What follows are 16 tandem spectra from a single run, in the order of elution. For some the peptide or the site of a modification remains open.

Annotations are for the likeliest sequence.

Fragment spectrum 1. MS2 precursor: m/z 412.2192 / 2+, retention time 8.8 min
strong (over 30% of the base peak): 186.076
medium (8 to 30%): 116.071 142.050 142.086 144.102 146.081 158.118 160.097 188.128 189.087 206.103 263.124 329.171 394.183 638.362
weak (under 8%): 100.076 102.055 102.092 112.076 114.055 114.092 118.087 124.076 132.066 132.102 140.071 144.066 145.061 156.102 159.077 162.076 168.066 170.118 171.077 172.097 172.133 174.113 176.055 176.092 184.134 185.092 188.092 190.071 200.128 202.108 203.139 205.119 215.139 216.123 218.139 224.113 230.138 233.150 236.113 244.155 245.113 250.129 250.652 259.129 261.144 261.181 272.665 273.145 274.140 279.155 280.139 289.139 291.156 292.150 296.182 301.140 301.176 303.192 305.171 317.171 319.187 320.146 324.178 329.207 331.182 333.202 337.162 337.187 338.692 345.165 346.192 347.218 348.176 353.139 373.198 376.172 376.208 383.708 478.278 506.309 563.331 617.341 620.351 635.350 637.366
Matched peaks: -
Call: not identified
Measured neutral mass: 822.424 Da

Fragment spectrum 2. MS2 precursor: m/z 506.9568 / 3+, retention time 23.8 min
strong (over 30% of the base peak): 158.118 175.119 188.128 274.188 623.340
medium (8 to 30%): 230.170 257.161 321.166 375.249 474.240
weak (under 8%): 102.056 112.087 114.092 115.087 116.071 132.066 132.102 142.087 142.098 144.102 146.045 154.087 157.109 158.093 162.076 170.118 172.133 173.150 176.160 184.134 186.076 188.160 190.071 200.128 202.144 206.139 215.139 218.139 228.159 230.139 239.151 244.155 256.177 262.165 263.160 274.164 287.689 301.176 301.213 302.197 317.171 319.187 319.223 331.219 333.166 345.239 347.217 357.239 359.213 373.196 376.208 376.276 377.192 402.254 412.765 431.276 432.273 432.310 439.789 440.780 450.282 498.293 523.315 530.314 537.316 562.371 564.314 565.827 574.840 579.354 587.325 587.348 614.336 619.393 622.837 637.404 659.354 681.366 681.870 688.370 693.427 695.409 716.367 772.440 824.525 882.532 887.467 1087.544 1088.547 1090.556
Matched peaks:
274.19 y2
623.34 b7(2+)
175.12 y1
474.24 b2
230.17 intact tag
257.16 y2-NH3
158.09 y1-NH3
359.21 b1
716.37 b4
530.31 int K(tmt)GD
331.22 a1
523.32 y7(2+)
112.09 imm. R-NH3
659.35 int EK(tmt)GD
565.83 b6(2+)
537.32 b5(2+)
102.06 imm. E
587.33 b3
614.34 b7-H2O(2+)
157.11 y1-H2O
256.18 y2-H2O
402.25 y5(2+)
688.37 a4
Call: (tmt)-EDIEK(tmt)GDVR
Chance of being right: 0.98
Could also be: none
Theoretical neutral mass: 1517.8455 Da | Precursor mass error: +2.0 ppm | Cleavages seen: 8 of 8 | Source protein: Xin actin-binding repeat-containing protein 2 (Xirp2, Q4U4S6) | Taxon: Mus musculus | Measured neutral mass: 1517.849 Da

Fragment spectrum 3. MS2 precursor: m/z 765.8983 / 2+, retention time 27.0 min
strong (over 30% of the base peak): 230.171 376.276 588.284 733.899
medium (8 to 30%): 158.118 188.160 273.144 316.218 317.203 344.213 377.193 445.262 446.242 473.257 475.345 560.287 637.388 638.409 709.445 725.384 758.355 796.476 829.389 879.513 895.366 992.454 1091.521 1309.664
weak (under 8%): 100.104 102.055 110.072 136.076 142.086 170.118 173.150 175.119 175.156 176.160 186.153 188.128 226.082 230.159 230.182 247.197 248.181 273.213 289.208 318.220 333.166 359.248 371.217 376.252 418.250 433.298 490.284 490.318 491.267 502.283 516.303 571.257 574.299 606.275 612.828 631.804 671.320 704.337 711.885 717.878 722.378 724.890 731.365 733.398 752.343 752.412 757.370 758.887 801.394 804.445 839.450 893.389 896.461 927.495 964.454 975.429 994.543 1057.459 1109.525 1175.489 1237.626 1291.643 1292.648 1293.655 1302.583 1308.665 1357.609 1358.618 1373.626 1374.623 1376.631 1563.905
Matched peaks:
230.17 intact tag
733.90 precursor-CH4SO(2+)
376.28 y1
588.28 b3
475.35 y2
879.51 y6-CH4SO
344.21 b1
473.26 b2
992.45 b7-CH4SO
638.41 y3
829.39 b6-CH4SO
560.29 a3
709.45 y4
445.26 a2
316.22 a1
1091.52 b8-CH4SO
796.48 y5
758.36 b5-CH4SO
671.32 b4-CH4SO
136.08 imm. Y
994.54 y7-CH4SO
893.39 b6
571.26 b3-NH3
359.25 y1-NH3
102.06 imm. E
Call: (tmt)-NEDM(ox)SAYVK(tmt)
Chance of being right: 0.99
Could also be: none
Theoretical neutral mass: 1529.7801 Da | Precursor mass error: +1.2 ppm | Cleavages seen: 8 of 8 | Source protein: YEATS domain-containing protein 4 (Yeats4, Q9CR11) | Taxon: Mus musculus | Measured neutral mass: 1529.782 Da

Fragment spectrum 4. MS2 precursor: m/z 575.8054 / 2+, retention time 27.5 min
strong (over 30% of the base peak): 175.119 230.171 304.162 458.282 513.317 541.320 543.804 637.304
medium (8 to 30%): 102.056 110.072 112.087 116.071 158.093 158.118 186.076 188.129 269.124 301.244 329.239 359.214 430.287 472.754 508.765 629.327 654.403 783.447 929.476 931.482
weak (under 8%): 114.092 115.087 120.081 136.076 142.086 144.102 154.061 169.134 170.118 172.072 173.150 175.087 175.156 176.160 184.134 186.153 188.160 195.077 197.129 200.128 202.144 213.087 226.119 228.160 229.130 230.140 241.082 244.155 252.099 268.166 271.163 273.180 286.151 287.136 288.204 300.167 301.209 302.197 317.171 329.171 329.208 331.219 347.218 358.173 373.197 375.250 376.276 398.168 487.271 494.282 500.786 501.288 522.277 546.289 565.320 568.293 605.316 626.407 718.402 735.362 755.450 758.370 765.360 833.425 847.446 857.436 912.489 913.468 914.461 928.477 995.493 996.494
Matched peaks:
175.12 y1
543.80 precursor-CH4SO(2+)
304.16 y2
230.17 intact tag
541.32 b3-CH4SO
458.28 b2
783.45 b5-CH4SO
158.09 y1-NH3
301.24 a1
329.24 b1
654.40 b4-CH4SO
102.06 imm. E
112.09 imm. R-NH3
430.29 a2
629.33 y5-CH4SO
287.14 y2-NH3
912.49 b6-CH4SO
758.37 y6-CH4SO
605.32 b3
286.15 y2-H2O
546.29 y4
847.45 b5
718.40 b4
Call: (tmt)-VEM(ox)LEER
Chance of being right: 0.99
Could also be: none
Theoretical neutral mass: 1149.5903 Da | Precursor mass error: +5.2 ppm | Cleavages seen: 6 of 6 | Source protein: Nitric oxide synthase 1 (Nos1, Q9Z0J4) | Taxon: Mus musculus | Measured neutral mass: 1149.596 Da

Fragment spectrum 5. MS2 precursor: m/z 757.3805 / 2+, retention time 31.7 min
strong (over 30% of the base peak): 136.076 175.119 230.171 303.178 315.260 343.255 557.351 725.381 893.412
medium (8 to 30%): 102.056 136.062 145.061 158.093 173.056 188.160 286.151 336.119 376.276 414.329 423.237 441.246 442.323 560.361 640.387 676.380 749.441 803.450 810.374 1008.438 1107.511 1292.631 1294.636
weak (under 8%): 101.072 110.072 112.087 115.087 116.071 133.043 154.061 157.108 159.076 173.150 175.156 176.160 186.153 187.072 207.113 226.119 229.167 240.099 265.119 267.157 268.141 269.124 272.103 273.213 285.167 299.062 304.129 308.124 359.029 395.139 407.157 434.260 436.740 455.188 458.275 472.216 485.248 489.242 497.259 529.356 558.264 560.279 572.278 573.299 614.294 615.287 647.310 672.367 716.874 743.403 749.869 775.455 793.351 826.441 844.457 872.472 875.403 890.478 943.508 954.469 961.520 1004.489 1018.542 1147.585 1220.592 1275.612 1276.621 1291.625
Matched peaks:
230.17 intact tag
557.35 b3
725.38 precursor-CH4SO(2+)
343.26 b1
303.18 y2
893.41 y8-CH4SO
136.08 imm. Y
315.26 a1
175.12 y1
442.32 b2
158.09 y1-NH3
640.39 b4-CH4SO
286.15 y2-NH3
102.06 imm. E
1107.51 y10-CH4SO
414.33 a2
1008.44 y9-CH4SO
810.37 y7
803.45 b5-CH4SO
529.36 a3
890.48 b6-CH4SO
1147.59 b9-CH4SO
1018.54 b8-CH4SO
560.28 y5
112.09 imm. R-NH3
647.31 y6
961.52 b7-CH4SO
472.22 y4-NH3
101.07 imm. Q
285.17 y2-H2O
489.24 y4
157.11 y1-H2O
793.35 y7-NH3
Call: (tmt)-LVDM(ox)YSAGEQR
Chance of being right: 0.99
Could also be: none
Theoretical neutral mass: 1512.7445 Da | Precursor mass error: +1.3 ppm | Cleavages seen: 9 of 10 | Source protein: Matrix remodeling-associated protein 8 (Mxra8, Q9DBV4) | Taxon: Mus musculus | Measured neutral mass: 1512.746 Da

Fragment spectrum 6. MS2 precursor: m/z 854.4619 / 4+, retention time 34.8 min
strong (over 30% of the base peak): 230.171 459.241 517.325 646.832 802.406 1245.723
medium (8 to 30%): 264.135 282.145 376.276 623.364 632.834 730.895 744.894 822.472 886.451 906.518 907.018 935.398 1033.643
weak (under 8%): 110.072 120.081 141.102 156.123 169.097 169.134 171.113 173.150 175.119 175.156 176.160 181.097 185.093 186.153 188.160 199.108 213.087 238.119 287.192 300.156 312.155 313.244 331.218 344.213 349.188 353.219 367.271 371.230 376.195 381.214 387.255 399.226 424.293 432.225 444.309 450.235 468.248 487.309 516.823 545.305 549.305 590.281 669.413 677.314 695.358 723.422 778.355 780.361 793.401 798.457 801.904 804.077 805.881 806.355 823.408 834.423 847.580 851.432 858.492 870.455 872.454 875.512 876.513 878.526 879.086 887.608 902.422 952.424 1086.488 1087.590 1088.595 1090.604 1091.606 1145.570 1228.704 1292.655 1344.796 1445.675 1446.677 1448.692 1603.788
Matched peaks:
802.41 b11(2+)
230.17 intact tag
517.33 y5(2+)
459.24 b3
646.83 b8(2+)
1245.72 y7
623.36 y7(2+)
822.47 y11(2+)
1033.64 y5
907.02 y13(2+) iso1
282.15 int PTT-H2O
886.45 b13(2+)
935.40 b7
376.28 y1
744.89 b10(2+)
906.52 y13(2+)
181.10 int PT-H2O
806.36 b6
424.29 y3(2+)
312.16 int PVD
793.40 b11-H2O(2+)
847.58 y3
199.11 int PT
300.16 int PTT
669.41 int K(tmt)PVD
590.28 b4
169.10 int PA
171.11 int PT-CO
677.31 b5
185.09 int DP-CO
695.36 b9(2+)
1292.66 b8
399.23 int PTTV
1228.70 y7-NH3
141.10 int PA-CO
487.31 int EK(tmt)
468.25 int PAPTT
287.19 b1
344.21 b2
213.09 int DP
367.27 y2(2+)
723.42 y9(2+)
1344.80 y8
870.46 int PDGENK(tmt)
Call: (tmt)-GGDMSEEK(tmt)PVDPAPTTVPDGENK(tmt)K(tmt)
Chance of being right: 0.99
Could also be: none
Theoretical neutral mass: 3413.8160 Da | Precursor mass error: +0.7 ppm | Cleavages seen: 19 of 23 | Source protein: Thioredoxin-related transmembrane protein 2 (Tmx2, Q9D710) | Taxon: Mus musculus | Measured neutral mass: 3413.818 Da

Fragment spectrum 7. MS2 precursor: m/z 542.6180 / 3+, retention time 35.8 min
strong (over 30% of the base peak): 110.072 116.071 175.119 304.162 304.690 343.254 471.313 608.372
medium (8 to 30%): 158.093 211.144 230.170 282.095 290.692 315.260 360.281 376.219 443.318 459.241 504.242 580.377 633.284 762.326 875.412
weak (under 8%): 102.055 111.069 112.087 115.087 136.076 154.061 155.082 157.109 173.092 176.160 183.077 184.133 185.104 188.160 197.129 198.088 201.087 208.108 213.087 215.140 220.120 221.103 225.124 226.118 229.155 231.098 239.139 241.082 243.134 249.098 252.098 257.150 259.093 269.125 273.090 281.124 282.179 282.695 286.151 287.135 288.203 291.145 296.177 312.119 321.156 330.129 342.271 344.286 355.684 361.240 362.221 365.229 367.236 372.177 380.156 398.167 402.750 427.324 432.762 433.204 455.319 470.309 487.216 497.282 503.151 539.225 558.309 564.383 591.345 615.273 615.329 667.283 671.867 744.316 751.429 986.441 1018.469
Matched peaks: -
Call: unassigned
Measured neutral mass: 1624.832 Da

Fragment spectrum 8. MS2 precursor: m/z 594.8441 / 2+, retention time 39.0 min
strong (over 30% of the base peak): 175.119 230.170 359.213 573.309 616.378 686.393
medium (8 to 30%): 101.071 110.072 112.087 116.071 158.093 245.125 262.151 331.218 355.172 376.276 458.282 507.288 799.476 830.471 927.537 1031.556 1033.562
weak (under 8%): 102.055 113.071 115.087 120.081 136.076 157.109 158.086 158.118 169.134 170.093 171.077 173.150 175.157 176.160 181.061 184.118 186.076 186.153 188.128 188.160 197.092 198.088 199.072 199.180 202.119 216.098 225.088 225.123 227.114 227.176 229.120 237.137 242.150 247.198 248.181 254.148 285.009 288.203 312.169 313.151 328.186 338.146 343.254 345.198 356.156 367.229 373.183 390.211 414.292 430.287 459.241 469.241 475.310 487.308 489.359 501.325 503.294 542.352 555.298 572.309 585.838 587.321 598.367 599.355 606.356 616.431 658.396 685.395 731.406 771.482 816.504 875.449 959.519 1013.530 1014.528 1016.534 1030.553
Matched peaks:
573.31 b3
616.38 y5
686.39 b4
230.17 intact tag
175.12 y1
359.21 b1
158.09 y1-NH3
799.48 b5
458.28 b2
331.22 a1
101.07 imm. Q
830.47 y7
112.09 imm. R-NH3
245.13 y2-NH3
262.15 y2
927.54 b6
585.84 precursor-H2O(2+)
373.18 y3-NH3
731.41 y6
328.19 int VDL
430.29 a2
390.21 y3
771.48 a5
102.06 imm. E
216.10 int QS
242.15 int LQ
198.09 int QS-H2O
503.29 y4
599.36 y5-NH3
598.37 y5-H2O
229.12 int DL
658.40 a4
157.11 y1-H2O
227.18 int LL
555.30 b3-H2O
199.18 int LL-CO
Call: (tmt)-EVDLLQSR
Chance of being right: 0.99
Could also be: none
Theoretical neutral mass: 1187.6713 Da | Precursor mass error: +2.0 ppm | Cleavages seen: 7 of 7 | Source protein: TGF-beta-activated kinase 1 and MAP3K7-binding protein 3 (Tab3, Q571K4) | Taxon: Mus musculus | Measured neutral mass: 1187.674 Da

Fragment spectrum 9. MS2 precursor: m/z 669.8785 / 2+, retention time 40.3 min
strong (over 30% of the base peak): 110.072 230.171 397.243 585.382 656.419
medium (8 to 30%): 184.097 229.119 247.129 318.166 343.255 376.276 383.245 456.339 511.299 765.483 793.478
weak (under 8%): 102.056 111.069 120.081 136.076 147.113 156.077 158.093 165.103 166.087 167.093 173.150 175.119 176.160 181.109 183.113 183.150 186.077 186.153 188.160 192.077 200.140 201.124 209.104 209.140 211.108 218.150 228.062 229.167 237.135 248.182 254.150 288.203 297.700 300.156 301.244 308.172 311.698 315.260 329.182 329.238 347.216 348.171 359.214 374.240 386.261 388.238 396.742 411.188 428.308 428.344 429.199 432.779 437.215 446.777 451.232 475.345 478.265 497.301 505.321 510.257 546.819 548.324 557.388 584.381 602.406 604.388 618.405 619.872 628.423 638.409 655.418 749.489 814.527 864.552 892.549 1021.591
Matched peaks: -
Call: unidentified
Measured neutral mass: 1337.742 Da

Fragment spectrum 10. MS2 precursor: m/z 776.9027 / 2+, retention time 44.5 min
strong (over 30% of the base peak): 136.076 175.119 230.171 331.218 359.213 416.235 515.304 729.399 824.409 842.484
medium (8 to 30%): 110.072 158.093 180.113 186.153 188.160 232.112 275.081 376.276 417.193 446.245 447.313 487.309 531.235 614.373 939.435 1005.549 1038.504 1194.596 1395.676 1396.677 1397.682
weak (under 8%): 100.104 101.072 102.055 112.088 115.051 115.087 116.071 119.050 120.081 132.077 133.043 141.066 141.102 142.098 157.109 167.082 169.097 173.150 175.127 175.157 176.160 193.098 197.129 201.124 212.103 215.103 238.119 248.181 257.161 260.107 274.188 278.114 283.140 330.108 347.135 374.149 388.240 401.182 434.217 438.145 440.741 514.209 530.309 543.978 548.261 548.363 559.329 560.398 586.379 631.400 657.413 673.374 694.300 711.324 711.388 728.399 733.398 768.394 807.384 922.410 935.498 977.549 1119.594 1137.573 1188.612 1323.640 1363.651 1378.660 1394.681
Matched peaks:
230.17 intact tag
729.40 b5
824.41 y6
175.12 y1
515.30 b3
359.21 b1
416.24 b2
136.08 imm. Y
842.48 b6
331.22 a1
487.31 a3
614.37 b4
1194.60 y10
158.09 y1-NH3
1005.55 b7
232.11 int C(cam)V-CO
1038.50 y8
275.08 int NC(cam)
417.19 y3-NH3
531.24 y4-NH3
939.44 y7
278.11 int YN
133.04 imm. C(cam)
1119.59 b8
112.09 imm. R-NH3
274.19 y2
548.26 y4
711.32 y5
434.22 y3
807.38 y6-NH3
260.11 int C(cam)V
257.16 y2-NH3
102.06 imm. E
768.39 precursor-NH3(2+)
374.15 int NC(cam)V
157.11 y1-H2O
438.15 int YNC(cam)
215.10 int VD
922.41 y7-NH3
977.55 a7
586.38 a4
711.39 b5-H2O
388.24 a2
694.30 y5-NH3
1137.57 y9
Call: (tmt)-EGVVDIYNC(cam)VR
Chance of being right: 0.99
Could also be: none
Theoretical neutral mass: 1551.7918 Da | Precursor mass error: -0.6 ppm | Cleavages seen: 10 of 10 | Source protein: Receptor-type tyrosine-protein phosphatase mu (Ptprm, P28828) | Taxon: Mus musculus | Measured neutral mass: 1551.791 Da

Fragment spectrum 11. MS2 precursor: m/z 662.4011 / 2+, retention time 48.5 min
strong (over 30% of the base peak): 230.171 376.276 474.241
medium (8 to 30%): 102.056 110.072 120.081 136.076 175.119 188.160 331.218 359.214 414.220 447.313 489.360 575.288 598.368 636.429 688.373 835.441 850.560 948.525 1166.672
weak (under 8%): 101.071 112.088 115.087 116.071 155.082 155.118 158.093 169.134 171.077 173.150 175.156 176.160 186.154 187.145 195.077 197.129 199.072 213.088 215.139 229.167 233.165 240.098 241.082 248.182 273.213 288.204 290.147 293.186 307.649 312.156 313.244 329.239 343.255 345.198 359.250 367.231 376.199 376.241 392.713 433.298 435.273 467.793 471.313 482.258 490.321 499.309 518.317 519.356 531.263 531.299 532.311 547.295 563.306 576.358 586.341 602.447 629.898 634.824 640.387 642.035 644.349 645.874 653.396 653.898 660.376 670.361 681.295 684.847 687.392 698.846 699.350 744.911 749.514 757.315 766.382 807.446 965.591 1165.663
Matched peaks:
230.17 intact tag
376.28 y1
474.24 b2
688.37 b4
489.36 y2
835.44 b5
575.29 b3
359.21 b1
120.08 imm. F
636.43 y3
850.56 y5
331.22 a1
102.06 imm. E
948.53 b6
965.59 y6
653.90 precursor-H2O(2+) iso1
660.38 a4
749.51 y4
807.45 a5
359.25 y1-NH3
653.40 precursor-H2O(2+)
547.30 a3
670.36 b4-H2O
Call: (tmt)-EDTLFLK(tmt)
Chance of being right: 0.99
Could also be: none
Theoretical neutral mass: 1322.7851 Da | Precursor mass error: +1.9 ppm | Cleavages seen: 6 of 6 | Source protein: Tax1-binding protein 1 homolog (Tax1bp1, Q3UKC1) | Taxon: Mus musculus | Measured neutral mass: 1322.788 Da

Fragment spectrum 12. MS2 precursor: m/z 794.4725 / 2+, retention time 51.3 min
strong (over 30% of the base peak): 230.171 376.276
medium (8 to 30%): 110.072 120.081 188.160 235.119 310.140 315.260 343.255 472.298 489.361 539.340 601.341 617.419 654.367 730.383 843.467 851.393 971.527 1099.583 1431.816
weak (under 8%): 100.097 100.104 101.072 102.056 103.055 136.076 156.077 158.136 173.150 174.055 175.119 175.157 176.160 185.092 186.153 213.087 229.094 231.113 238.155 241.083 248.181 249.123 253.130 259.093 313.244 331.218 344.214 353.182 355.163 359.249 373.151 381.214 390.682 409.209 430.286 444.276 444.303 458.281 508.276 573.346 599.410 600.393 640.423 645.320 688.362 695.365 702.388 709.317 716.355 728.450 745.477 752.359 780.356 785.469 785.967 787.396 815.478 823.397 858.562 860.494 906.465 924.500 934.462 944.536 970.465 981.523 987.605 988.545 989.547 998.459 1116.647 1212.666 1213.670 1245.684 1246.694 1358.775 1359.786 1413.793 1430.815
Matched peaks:
230.17 intact tag
376.28 y1
730.38 b4
343.26 b1
489.36 y2
472.30 b2
315.26 a1
601.34 b3
971.53 b6
843.47 b5
617.42 y3
1099.58 b7
745.48 y4
858.56 y5
573.35 a3
702.39 a4
444.30 a2
785.97 precursor-NH3(2+)
600.39 y3-NH3
728.45 y4-NH3
1246.69 y8 iso1
1245.68 y8
987.61 y6
1116.65 y7
102.06 imm. E
101.07 imm. Q
599.41 y3-H2O
359.25 y1-NH3
1212.67 b8
785.47 precursor-H2O(2+)
Call: (tmt)-LEEELQQLK(tmt)
Chance of being right: 0.99
Could also be: none
Theoretical neutral mass: 1586.9285 Da | Precursor mass error: +1.2 ppm | Cleavages seen: 8 of 8 | Source protein: Cytoskeleton-associated protein 4 (Ckap4, Q8BMK4) | Taxon: Mus musculus | Measured neutral mass: 1586.930 Da

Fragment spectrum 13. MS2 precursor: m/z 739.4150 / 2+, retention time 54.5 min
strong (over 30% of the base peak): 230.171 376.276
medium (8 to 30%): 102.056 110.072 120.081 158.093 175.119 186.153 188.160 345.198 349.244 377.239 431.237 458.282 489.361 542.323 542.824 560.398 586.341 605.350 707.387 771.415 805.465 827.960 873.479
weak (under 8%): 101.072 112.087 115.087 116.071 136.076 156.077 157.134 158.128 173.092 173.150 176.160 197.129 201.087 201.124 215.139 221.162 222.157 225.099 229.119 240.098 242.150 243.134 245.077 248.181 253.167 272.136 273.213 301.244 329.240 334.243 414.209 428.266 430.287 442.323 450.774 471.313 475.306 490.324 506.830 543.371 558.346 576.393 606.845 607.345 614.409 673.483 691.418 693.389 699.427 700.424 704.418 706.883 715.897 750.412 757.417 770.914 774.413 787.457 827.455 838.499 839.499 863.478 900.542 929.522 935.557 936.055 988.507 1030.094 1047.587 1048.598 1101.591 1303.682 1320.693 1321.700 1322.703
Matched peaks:
230.17 intact tag
605.35 b3
120.08 imm. F
175.12 y1
377.24 b1
873.48 y9
431.24 y5
349.24 a1
158.09 y1-NH3
805.47 b5
102.06 imm. E
112.09 imm. R-NH3
988.51 y10
1048.60 b7 iso1
704.42 b4
1047.59 b7
272.14 y3-NH3
774.41 y8
490.32 b2
1101.59 y11
787.46 b5-H2O
900.54 b6-H2O
414.21 y5-NH3
Call: (tmt)-FLDVTLEAAGGR
Chance of being right: 0.99
Could also be: none
Theoretical neutral mass: 1476.8139 Da | Precursor mass error: +1.0 ppm | Cleavages seen: 7 of 11 | Source protein: Kelch-like protein 21 (Klhl21, Q3U410) | Taxon: Mus musculus | Measured neutral mass: 1476.815 Da

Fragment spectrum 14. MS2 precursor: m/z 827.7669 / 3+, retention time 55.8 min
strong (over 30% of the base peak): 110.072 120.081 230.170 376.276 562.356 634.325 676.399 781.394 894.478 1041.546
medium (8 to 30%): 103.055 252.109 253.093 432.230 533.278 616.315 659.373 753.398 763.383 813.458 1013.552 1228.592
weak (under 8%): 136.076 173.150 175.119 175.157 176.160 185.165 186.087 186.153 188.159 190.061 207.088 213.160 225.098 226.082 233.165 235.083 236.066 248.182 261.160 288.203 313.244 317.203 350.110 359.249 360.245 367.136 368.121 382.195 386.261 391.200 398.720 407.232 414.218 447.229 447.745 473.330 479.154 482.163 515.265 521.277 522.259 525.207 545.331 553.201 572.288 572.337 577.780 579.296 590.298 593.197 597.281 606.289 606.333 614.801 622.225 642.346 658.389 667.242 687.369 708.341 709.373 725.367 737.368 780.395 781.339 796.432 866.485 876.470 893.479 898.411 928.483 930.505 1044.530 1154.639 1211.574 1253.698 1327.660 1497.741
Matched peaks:
120.08 imm. F
894.48 b6
781.39 b5
376.28 y1
562.36 y2
230.17 intact tag
110.07 imm. H
676.40 y3
1041.55 b7
634.33 b4
432.23 b2
616.32 b4-H2O
813.46 y4
753.40 a5
763.38 b5-H2O
252.11 int HN
1228.59 y8
533.28 b3
253.09 int DH
659.37 y3-NH3
1013.55 a7
233.17 int FL-CO
866.49 a6
261.16 int FL
928.48 y5
407.23 y4(2+)
1154.64 b8
614.80 y8(2+)
317.20 b1
606.33 a4
186.09 int GQ
225.10 int DH-CO
1327.66 y9
185.17 int LV-CO
1211.57 y8-NH3
398.72 y4-NH3(2+)
606.29 y8-NH3(2+)
1253.70 b9
368.12 int DDH
367.14 int DHN
482.16 int DDHN
577.78 y7-NH3(2+)
213.16 int LV
359.25 y1-NH3
876.47 b6-H2O
545.33 y2-NH3
522.26 y6(2+)
796.43 y4-NH3
658.39 y3-H2O
414.22 b2-H2O
515.27 b3-H2O
Call: (tmt)-SDTTFLFLVGQDDHNWK(tmt)
Chance of being right: 0.99
Could also be: none
Theoretical neutral mass: 2480.2742 Da | Precursor mass error: +1.9 ppm | Cleavages seen: 15 of 16 | Measured neutral mass: 2480.279 Da

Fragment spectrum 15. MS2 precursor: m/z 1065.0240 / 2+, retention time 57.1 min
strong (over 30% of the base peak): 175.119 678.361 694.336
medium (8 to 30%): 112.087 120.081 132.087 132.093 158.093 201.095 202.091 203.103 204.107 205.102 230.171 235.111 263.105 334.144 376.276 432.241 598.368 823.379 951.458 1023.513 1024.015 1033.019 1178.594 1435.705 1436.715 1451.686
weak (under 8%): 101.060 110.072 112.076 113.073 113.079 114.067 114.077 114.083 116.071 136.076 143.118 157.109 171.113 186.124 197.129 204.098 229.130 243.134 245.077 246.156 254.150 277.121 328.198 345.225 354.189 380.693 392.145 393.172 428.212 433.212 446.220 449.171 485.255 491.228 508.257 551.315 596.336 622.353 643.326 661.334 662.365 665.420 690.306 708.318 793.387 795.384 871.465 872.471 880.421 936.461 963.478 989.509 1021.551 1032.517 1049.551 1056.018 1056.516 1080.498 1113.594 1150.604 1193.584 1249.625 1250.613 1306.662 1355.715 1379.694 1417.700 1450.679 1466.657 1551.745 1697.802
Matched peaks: -
Call: no peptide assigned
Measured neutral mass: 2128.033 Da

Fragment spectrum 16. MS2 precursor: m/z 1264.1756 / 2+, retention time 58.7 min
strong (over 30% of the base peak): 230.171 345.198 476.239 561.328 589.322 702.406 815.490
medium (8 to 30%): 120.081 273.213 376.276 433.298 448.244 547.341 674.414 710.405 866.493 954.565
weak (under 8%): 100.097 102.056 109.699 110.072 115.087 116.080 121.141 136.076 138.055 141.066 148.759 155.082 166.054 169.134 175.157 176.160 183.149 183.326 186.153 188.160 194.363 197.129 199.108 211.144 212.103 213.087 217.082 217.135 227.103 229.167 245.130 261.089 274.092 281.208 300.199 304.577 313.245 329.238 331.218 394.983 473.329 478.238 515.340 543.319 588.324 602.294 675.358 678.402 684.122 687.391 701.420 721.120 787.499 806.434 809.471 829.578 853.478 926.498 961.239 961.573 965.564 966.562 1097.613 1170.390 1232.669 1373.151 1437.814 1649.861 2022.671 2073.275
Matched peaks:
589.32 b3
476.24 b2
345.20 b1
702.41 b4
230.17 intact tag
561.33 a3
815.49 b5
376.28 y1
448.24 a2
866.49 y6
433.30 y2
710.41 y4
674.41 a4
547.34 y3
136.08 imm. Y
227.10 int PE
199.11 int PE-CO
183.15 int LP-CO
787.50 a5
966.56 y7 iso1
809.47 y5
965.56 y7
211.14 int LP
217.14 int MI-CO
245.13 int MI
102.06 imm. E
Call: (tmt)-DMIILPEM(ox)VGSMVGVYNGK(tmt)
Chance of being right: 0.80
Could also be: (tmt)-DMIILPEMVGSM(ox)VGVYNGK(tmt) (0.20)
The peaks do not settle the modification site.
Source protein: Small ribosomal subunit protein uS19 (Rps15, P62843) | Taxon: Mus musculus | Measured neutral mass: 2526.337 Da

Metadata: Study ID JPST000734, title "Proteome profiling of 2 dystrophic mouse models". The sample was obtained from Mus musculus. Experimental condition: strain: C57BL/6 background; material: tibialis anterior muscle; health: mixed: healthy and Duchenne muscular dystrophy models; multiplexed genotypes: wild type, mdx, mdx52 (3 mice each); fraction: IEF fraction 33. The protein sample was treated with trypsin for digestion. The mass spectrometer used was Q Exactive, with HCD as the fragmentation method.